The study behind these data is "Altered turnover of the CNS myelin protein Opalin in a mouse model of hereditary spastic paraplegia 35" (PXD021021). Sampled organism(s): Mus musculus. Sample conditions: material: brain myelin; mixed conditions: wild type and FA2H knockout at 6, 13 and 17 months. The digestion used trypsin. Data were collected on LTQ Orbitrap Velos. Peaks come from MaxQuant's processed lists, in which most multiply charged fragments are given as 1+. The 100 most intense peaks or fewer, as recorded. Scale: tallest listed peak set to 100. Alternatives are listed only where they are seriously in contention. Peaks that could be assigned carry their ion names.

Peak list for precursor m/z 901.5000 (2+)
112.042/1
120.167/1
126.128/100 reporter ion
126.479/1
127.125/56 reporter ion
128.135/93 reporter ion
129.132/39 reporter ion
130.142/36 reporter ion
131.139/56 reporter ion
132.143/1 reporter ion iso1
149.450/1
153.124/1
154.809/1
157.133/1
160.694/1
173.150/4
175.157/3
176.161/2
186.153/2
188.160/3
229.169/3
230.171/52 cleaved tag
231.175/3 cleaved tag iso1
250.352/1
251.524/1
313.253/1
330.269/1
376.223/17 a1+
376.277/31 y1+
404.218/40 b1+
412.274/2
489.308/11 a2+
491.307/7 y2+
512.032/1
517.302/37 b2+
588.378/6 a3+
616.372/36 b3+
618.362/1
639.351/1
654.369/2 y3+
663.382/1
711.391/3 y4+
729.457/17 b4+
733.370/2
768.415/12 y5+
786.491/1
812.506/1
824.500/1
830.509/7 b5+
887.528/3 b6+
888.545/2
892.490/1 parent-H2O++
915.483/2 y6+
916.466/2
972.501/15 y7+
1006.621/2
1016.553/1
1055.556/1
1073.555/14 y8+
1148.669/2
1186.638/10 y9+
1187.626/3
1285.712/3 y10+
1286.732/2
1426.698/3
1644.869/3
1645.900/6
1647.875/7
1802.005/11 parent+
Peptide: [+229.1629]-C[+71.0371]LVLTGFGGYDK[+229.1629]
ID confidence: very high, 99%
Molecular formula: C77[13C]8H134N16[15N]2O22S | Calculated mass: 1800.9850 Da | Precursor mass error: +0.3 ppm | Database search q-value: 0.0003 | Organism: Mus musculus | Residues the ladder does not order: none